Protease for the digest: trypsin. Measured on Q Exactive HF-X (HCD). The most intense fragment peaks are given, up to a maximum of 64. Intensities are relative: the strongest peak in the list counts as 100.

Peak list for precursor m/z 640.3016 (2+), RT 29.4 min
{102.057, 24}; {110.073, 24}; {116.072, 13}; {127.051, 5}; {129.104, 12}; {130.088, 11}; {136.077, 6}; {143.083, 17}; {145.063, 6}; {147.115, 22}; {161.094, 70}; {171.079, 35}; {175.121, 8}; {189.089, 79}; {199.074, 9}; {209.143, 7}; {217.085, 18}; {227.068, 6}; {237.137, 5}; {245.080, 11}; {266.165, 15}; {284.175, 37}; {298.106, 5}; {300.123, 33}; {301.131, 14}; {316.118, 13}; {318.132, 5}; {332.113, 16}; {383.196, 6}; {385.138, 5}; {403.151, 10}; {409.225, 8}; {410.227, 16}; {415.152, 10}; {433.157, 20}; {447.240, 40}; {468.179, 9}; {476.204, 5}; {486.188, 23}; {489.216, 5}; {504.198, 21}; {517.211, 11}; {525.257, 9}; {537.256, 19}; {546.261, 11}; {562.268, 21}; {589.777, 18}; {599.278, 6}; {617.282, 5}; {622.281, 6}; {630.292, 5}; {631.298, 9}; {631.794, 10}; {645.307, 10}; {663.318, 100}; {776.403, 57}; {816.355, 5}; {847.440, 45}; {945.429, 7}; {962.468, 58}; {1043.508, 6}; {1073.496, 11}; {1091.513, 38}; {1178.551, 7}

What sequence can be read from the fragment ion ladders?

The uncharged mass of the precursor at m/z 640.3016 (2+) is 1278.589 Da.

y series, reading in from the C-terminus, initial value water plus a proton (19.018):
y1 147.115: +128.097 = K
y2 284.175: +137.060 = H
y3 447.240: +163.065 = Y
y4 562.268: +115.028 = D
y5 663.318: +101.050 = T
y6 776.403: +113.085 = L/I
y7 847.440: +71.037 = A
y8 962.468: +115.028 = D
y9 1091.513: +129.045 = E
y10 1178.551: +87.038 = S
MH+ minus the last y ion: 101.04 = T

Take a proton (1.007) as the start and read the b series from the N-terminus:
b2 189.089: +188.082 = possibly G + M, or S + T (order not shown)
b3 318.132: +129.043 = E
b4 433.157: +115.025 = D
b5 504.198: +71.041 = A
b6 617.282: +113.084 = L/I

Matched peptide: TSEDAITDYHK. Calculated mass: 1278.573 Da. The steps do not tell L from I, so the letters chosen there are not shown by the ladders.

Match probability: 99%
Identified fragments: 663.318 is y5, 189.089 is b2, 161.094 is a2, 962.468 is y8, 776.403 is y6, 847.440 is y7, 447.240 is y3, 1091.513 is y9, 284.175 is y2, 171.079 is b2-H2O, 300.123 is b3-H2O, 102.057 is immonium E, 110.073 is immonium H, 486.188 is b5-H2O, 147.115 is y1, 504.198 is b5, 562.268 is y4, 433.157 is b4, 537.256 is y9-H2O²⁺, 589.777 is y10²⁺, 217.085 is SE internal, 332.113 is SED internal, 266.165 is y2-H2O, 301.131 is YH internal, 316.118 is EDA internal, 129.104 is y1-H2O, 517.211 is TDYH internal, 245.080 is ED internal, 546.261 is y9²⁺, 130.088 is y1-NH3, 1073.496 is y9-H2O, 403.151 is SEDA internal, 631.794 is prec-NH3²⁺, 415.152 is b4-H2O, 645.307 is y5-H2O, 199.074 is SE-H2O internal, 631.298 is prec-H2O²⁺, 1178.551 is y10, 136.077 is immonium Y, 227.068 is ED-H2O internal, 599.278 is b6-H2O, 318.132 is b3, 617.282 is b6, 476.204 is a5, 298.106 is EDA-H2O internal